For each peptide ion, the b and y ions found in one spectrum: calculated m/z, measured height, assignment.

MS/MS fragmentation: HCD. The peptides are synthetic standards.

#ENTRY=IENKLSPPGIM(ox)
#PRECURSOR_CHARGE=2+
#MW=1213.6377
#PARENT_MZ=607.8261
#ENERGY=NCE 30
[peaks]
#1 166.053 / 71 [y(1)]
#2 243.134 / 22 [b(2)]
#3 279.137 / 11 [y(2)]
#4 336.159 / 4 [y(3)]
#5 357.177 / 5 [b(3)]
#6 391.724 / 3 [b(7)(2+)]
#7 433.212 / 24 [y(4)]
#8 468.761 / 3 [b(9)(2+)]
#9 485.272 / 7 [b(4)]
#10 530.264 / 100 [y(5)]
#11 598.356 / 13 [b(5)]
#12 617.296 / 10 [y(6)]
#13 685.388 / 39 [b(6)]
#14 730.380 / 2 [y(7)]
#15 782.441 / 7 [b(7)]
#16 936.515 / 18 [b(9)]
#17 972.518 / 13 [y(9)]
#18 1049.599 / 23 [b(10)]
#19 1101.561 / 5 [y(10)]

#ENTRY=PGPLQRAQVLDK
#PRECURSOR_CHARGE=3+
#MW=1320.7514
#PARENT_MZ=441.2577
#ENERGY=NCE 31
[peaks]
#1 147.113 / 31 [y(1)]
#2 155.081 / 20 [b(2)]
#3 252.134 / 1 [b(3)]
#4 262.140 / 22 [y(2)]
#5 365.218 / 2 [b(4)]
#6 375.224 / 10 [y(3)]
#7 415.248 / 2 [y(7)(2+)]
#8 424.741 / 16 [b(8)(2+)]
#9 474.275 / 12 [b(9)(2+)]
#10 479.277 / 11 [y(8)(2+)]
#11 530.817 / 2 [b(10)(2+)]
#12 535.819 / 13 [y(9)(2+)]
#13 584.346 / 48 [y(10)(2+)]
#14 588.330 / 12 [b(11)(2+)]
#15 602.351 / 1 [y(5)]
#16 612.857 / 100 [y(11)(2+)]
#17 673.388 / 2 [y(6)]
#18 829.489 / 1 [y(7)]
#19 848.474 / 3 [b(8)]
#20 947.542 / 2 [b(9)]
#21 957.548 / 2 [y(8)]

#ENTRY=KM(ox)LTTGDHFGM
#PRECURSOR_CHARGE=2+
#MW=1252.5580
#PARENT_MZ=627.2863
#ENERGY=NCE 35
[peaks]
#1 150.058 / 25 [y(1)]
#2 207.080 / 21 [y(2)]
#3 276.138 / 26 [b(2)]
#4 354.148 / 21 [y(3)]
#5 389.222 / 11 [b(3)]
#6 450.716 / 100 [b(8)(2+)]
#7 490.269 / 5 [b(4)]
#8 491.207 / 33 [y(4)]
#9 524.250 / 11 [b(9)(2+)]
#10 552.761 / 16 [b(10)(2+)]
#11 591.317 / 2 [b(5)]
#12 606.234 / 7 [y(5)]
#13 648.339 / 3 [b(6)]
#14 663.255 / 16 [y(6)]
#15 763.365 / 67 [b(7)]
#16 764.303 / 23 [y(7)]
#17 865.351 / 36 [y(8)]
#18 900.424 / 20 [b(8)]
#19 978.435 / 34 [y(9)]
#20 1125.470 / 11 [y(10)]

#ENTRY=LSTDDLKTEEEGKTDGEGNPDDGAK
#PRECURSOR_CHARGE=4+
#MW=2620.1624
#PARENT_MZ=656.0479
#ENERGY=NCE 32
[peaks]
#1 147.113 / 17 [y(1)]
#2 201.123 / 49 [b(2)]
#3 218.150 / 5 [y(2)]
#4 275.171 / 41 [y(3)]
#5 301.643 / 34 [y(6)(2+)]
#6 390.198 / 36 [y(4)]
#7 417.198 / 9 [b(4)]
#8 505.225 / 12 [y(5)]
#9 532.225 / 10 [b(5)]
#10 566.772 / 2 [b(10)(2+)]
#11 588.244 / 6 [y(12)(2+)]
#12 602.278 / 100 [y(6)]
#13 652.292 / 4 [y(13)(2+)]
#14 659.628 / 10 [y(19)(3+)]
#15 680.802 / 17 [y(14)(2+)]
#16 697.322 / 13 [y(20)(3+)]
#17 716.321 / 13 [y(7)]
#18 735.664 / 13 [y(21)(3+)]
#19 745.324 / 13 [y(15)(2+)]
#20 773.342 / 31 [y(8)]
#21 774.007 / 19 [y(22)(3+)]
#22 802.014 / 20 [b(23)(3+)]
#23 807.689 / 74 [y(23)(3+)]
#24 809.845 / 15 [y(16)(2+)]
#25 825.693 / 3 [b(24)(3+)]
#26 836.700 / 84 [y(24)(3+)]
#27 874.366 / 11 [y(17)(2+)]
#28 924.890 / 46 [y(18)(2+)]
#29 953.432 / 3 [b(18)(2+)]
#30 988.938 / 15 [y(19)(2+)]
#31 1003.494 / 3 [b(9)]
#32 1010.453 / 5 [b(19)(2+)]
#33 1045.480 / 6 [y(20)(2+)]
#34 1074.433 / 20 [y(11)]
#35 1102.993 / 4 [y(21)(2+)]
#36 1160.507 / 5 [y(22)(2+)]
#37 1175.481 / 26 [y(12)]
#38 1360.598 / 3 [y(14)]

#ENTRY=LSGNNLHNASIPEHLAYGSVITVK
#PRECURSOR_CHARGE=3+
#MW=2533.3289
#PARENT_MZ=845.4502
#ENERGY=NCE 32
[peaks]
#1 147.113 / 45 [y(1)]
#2 201.123 / 12 [b(2)]
#3 246.181 / 32 [y(2)]
#4 347.229 / 55 [y(3)]
#5 372.188 / 3 [b(4)]
#6 460.313 / 24 [y(4)]
#7 461.230 / 4 [b(9)(2+)]
#8 486.231 / 14 [b(5)]
#9 504.746 / 6 [b(10)(2+)]
#10 559.381 / 5 [y(5)]
#11 594.343 / 37 [y(11)(2+)]
#12 599.315 / 8 [b(6)]
#13 646.413 / 5 [y(6)]
#14 674.336 / 10 [b(13)(2+)]
#15 703.435 / 37 [y(7)]
#16 707.390 / 42 [y(13)(2+)]
#17 736.374 / 26 [b(7)]
#18 742.866 / 43 [b(14)(2+)]
#19 763.932 / 3 [y(14)(2+)]
#20 799.408 / 26 [b(15)(2+)]
#21 834.926 / 30 [b(16)(2+)]
#22 842.967 / 5 [y(16)(2+)]
#23 850.417 / 17 [b(8)]
#24 866.498 / 51 [y(8)]
#25 899.989 / 8 [y(17)(2+)]
#26 916.458 / 12 [b(17)(2+)]
#27 921.454 / 31 [b(9)]
#28 937.535 / 100 [y(9)]
#29 944.969 / 6 [b(18)(2+)]
#30 968.518 / 18 [y(18)(2+)]
#31 988.485 / 17 [b(19)(2+)]
#32 1008.486 / 36 [b(10)]
#33 1025.060 / 4 [y(19)(2+)]
#34 1038.019 / 11 [b(20)(2+)]
#35 1050.619 / 46 [y(10)]
#36 1094.561 / 6 [b(21)(2+)]
#37 1121.570 / 57 [b(11)]
#38 1167.614 / 2 [y(22)(2+)]
#39 1187.678 / 11 [y(11)]
#40 1316.721 / 5 [y(12)]
#41 1347.665 / 34 [b(13)]
#42 1413.774 / 27 [y(13)]

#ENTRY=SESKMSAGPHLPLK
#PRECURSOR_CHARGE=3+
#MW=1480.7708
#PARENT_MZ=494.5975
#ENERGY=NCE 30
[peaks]
#1 147.113 / 81 [y(1)]
#2 217.082 / 77 [b(2)]
#3 260.197 / 14 [y(2)]
#4 304.114 / 9 [b(3)]
#5 304.200 / 7 [y(5)(2+)]
#6 352.726 / 23 [y(6)(2+)]
#7 357.250 / 70 [y(3)]
#8 381.237 / 15 [y(7)(2+)]
#9 389.674 / 2 [b(8)(2+)]
#10 416.756 / 11 [y(8)(2+)]
#11 432.209 / 3 [b(4)]
#12 460.272 / 25 [y(9)(2+)]
#13 470.334 / 28 [y(4)]
#14 506.729 / 100 [b(10)(2+)]
#15 525.792 / 44 [y(10)(2+)]
#16 563.271 / 76 [b(11)(2+)]
#17 589.839 / 22 [y(11)(2+)]
#18 607.393 / 10 [y(5)]
#19 611.798 / 19 [b(12)(2+)]
#20 633.355 / 83 [y(12)(2+)]
#21 650.281 / 5 [b(6)]
#22 668.340 / 30 [b(13)(2+)]
#23 697.877 / 6 [y(13)(2+)]
#24 704.445 / 14 [y(6)]
#25 721.319 / 2 [b(7)]
#26 761.467 / 23 [y(7)]
#27 778.340 / 19 [b(8)]
#28 832.504 / 12 [y(8)]
#29 875.393 / 6 [b(9)]
#30 919.536 / 32 [y(9)]
#31 1012.452 / 8 [b(10)]
#32 1050.576 / 27 [y(10)]
#33 1125.536 / 9 [b(11)]

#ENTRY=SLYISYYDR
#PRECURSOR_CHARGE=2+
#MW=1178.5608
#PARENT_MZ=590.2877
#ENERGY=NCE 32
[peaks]
#1 175.119 / 25 [y(1)]
#2 201.123 / 38 [b(2)]
#3 290.146 / 2 [y(2)]
#4 364.187 / 26 [b(3)]
#5 453.209 / 7 [y(3)]
#6 564.303 / 2 [b(5)]
#7 616.273 / 17 [y(4)]
#8 703.305 / 100 [y(5)]
#9 816.389 / 54 [y(6)]
#10 979.452 / 53 [y(7)]

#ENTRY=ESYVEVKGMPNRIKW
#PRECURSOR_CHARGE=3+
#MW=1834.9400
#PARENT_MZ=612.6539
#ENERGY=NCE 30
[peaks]
#1 205.097 / 44 [y(1)]
#2 217.082 / 23 [b(2)]
#3 333.192 / 14 [y(2)]
#4 380.145 / 13 [b(3)]
#5 407.240 / 33 [y(6)(2+)]
#6 472.760 / 4 [y(7)(2+)]
#7 479.214 / 9 [b(4)]
#8 501.271 / 16 [y(8)(2+)]
#9 565.319 / 57 [y(9)(2+)]
#10 614.853 / 56 [y(10)(2+)]
#11 679.374 / 100 [y(11)(2+)]
#12 695.843 / 9 [b(12)(2+)]
#13 716.420 / 6 [y(5)]
#14 728.908 / 72 [y(12)(2+)]
#15 752.385 / 12 [b(13)(2+)]
#16 810.440 / 54 [y(13)(2+)]
#17 813.473 / 76 [y(6)]
#18 816.432 / 26 [b(14)(2+)]
#19 853.956 / 21 [y(14)(2+)]
#20 1001.535 / 36 [y(8)]
#21 1129.630 / 8 [y(9)]

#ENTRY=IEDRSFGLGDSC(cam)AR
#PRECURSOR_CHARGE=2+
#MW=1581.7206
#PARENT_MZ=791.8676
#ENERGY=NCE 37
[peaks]
#1 175.119 / 34 [y(1)]
#2 243.134 / 13 [b(2)]
#3 246.156 / 8 [y(2)]
#4 358.161 / 3 [b(3)]
#5 406.187 / 4 [y(3)]
#6 493.219 / 100 [y(4)]
#7 514.262 / 18 [b(4)]
#8 589.278 / 4 [b(11)(2+)]
#9 601.294 / 4 [b(5)]
#10 608.246 / 5 [y(5)]
#11 613.291 / 57 [y(11)(2+)]
#12 665.267 / 23 [y(6)]
#13 670.804 / 56 [y(12)(2+)]
#14 748.362 / 5 [b(6)]
#15 778.351 / 12 [y(7)]
#16 805.384 / 11 [b(7)]
#17 835.373 / 32 [y(8)]
#18 918.468 / 11 [b(8)]
#19 975.489 / 7 [b(9)]
#20 982.441 / 21 [y(9)]
#21 1069.473 / 31 [y(10)]
#22 1090.516 / 58 [b(10)]
#23 1177.548 / 10 [b(11)]
#24 1337.579 / 6 [b(12)]

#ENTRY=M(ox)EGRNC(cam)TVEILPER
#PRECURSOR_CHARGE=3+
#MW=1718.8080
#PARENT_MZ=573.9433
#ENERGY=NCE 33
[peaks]
#1 175.119 / 28 [y(1)]
#2 201.111 / 8 [y(3)(2+)]
#3 257.653 / 3 [y(4)(2+)]
#4 277.085 / 5 [b(2)]
#5 302.629 / 1 [b(5)(2+)]
#6 304.162 / 4 [y(2)]
#7 382.644 / 10 [b(6)(2+)]
#8 401.214 / 86 [y(3)]
#9 433.168 / 16 [b(7)(2+)]
#10 482.702 / 6 [b(8)(2+)]
#11 490.208 / 2 [b(4)]
#12 514.298 / 53 [y(4)]
#13 547.224 / 12 [b(9)(2+)]
#14 604.251 / 5 [b(5)]
#15 627.382 / 68 [y(5)]
#16 693.862 / 2 [y(11)(2+)]
#17 722.372 / 25 [y(12)(2+)]
#18 756.425 / 100 [y(6)]
#19 764.281 / 6 [b(6)]
#20 786.894 / 9 [y(13)(2+)]
#21 855.493 / 23 [y(7)]
#22 865.329 / 16 [b(7)]
#23 956.541 / 2 [y(8)]
#24 964.398 / 9 [b(8)]
#25 1093.440 / 14 [b(9)]
#26 1206.524 / 3 [b(10)]

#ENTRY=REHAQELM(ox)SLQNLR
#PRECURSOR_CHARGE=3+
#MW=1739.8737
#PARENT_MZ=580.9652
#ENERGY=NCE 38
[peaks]
#1 175.119 / 28 [y(1)]
#2 212.109 / 17 [b(3)(2+)]
#3 247.627 / 11 [b(4)(2+)]
#4 286.151 / 12 [b(2)]
#5 288.203 / 9 [y(2)]
#6 311.656 / 82 [b(5)(2+)]
#7 376.178 / 100 [b(6)(2+)]
#8 402.246 / 24 [y(3)]
#9 423.210 / 51 [b(3)]
#10 432.720 / 27 [b(7)(2+)]
#11 494.247 / 56 [b(4)]
#12 506.237 / 8 [b(8)(2+)]
#13 530.305 / 52 [y(4)]
#14 549.753 / 2 [b(9)(2+)]
#15 606.296 / 2 [b(10)(2+)]
#16 622.306 / 29 [b(5)]
#17 643.389 / 30 [y(5)]
#18 730.421 / 85 [y(6)]
#19 751.348 / 56 [b(6)]
#20 864.432 / 13 [b(7)]
#21 877.456 / 15 [y(7)]
#22 990.540 / 3 [y(8)]
#23 1119.583 / 3 [y(9)]

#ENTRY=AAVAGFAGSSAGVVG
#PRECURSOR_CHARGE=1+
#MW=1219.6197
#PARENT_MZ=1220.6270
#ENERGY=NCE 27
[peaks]
#1 242.150 / 6 [b(3)]
#2 313.187 / 7 [b(4)]
#3 370.208 / 11 [b(5)]
#4 489.267 / 22 [y(6)]
#5 517.277 / 51 [b(6)]
#6 576.299 / 4 [y(7)]
#7 588.314 / 64 [b(7)]
#8 633.320 / 24 [y(8)]
#9 645.336 / 28 [b(8)]
#10 704.357 / 30 [y(9)]
#11 732.367 / 42 [b(9)]
#12 819.400 / 24 [b(10)]
#13 851.426 / 4 [y(10)]
#14 890.437 / 24 [b(11)]
#15 908.447 / 11 [y(11)]
#16 947.458 / 82 [b(12)]
#17 979.484 / 6 [y(12)]
#18 1046.526 / 100 [b(13)]
#19 1145.595 / 48 [b(14)]